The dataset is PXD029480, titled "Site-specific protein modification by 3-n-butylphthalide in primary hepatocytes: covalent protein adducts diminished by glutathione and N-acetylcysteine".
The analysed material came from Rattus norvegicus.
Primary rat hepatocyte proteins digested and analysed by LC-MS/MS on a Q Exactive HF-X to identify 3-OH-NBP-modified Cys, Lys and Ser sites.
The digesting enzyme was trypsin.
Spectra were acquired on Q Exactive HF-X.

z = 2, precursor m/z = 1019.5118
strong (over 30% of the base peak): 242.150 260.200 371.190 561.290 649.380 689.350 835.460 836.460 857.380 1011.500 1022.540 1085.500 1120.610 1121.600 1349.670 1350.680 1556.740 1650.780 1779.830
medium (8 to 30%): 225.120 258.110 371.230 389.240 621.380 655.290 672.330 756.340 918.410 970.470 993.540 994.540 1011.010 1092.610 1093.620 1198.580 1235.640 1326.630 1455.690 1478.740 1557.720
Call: RGPGPALWWVNDQGDEIK
Estimated confidence: highly likely, 90%
PTMs: none; Precursor error: +1.1 ppm; Explained intensity: 33%; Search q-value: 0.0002; Observed mass: 2037.009 Da
Identified fragments: [(260.200, "y2"), (389.240, "y3"), (561.290, "y5"), (689.350, "y6"), (918.410, "y8"), (649.380, "b7"), (835.460, "b8"), (1120.610, "b10"), (1349.670, "b12"), (371.230, "y3-H2O"), (672.330, "y6-NH3"), (1556.740, "y13-NH3"), (1092.610, "a10"), (1011.010, "precursor-NH3(2+)"), (1093.620, "a10 M+1")]